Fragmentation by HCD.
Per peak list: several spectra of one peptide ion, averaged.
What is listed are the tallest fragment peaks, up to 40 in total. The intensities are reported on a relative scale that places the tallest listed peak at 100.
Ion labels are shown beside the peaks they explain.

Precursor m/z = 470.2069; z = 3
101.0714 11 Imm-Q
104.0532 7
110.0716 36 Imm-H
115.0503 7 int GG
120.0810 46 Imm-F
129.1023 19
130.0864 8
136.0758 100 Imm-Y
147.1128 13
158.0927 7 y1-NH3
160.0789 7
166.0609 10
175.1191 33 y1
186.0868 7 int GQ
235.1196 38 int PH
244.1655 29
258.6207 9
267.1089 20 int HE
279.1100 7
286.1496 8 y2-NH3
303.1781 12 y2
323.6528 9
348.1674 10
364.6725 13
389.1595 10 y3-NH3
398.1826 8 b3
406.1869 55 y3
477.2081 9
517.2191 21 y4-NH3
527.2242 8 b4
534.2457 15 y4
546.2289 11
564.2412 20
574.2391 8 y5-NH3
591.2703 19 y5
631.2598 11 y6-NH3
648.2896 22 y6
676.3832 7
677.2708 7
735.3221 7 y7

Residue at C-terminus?
R, arginine.

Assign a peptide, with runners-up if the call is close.
* YPHEFSGGQCQR	99%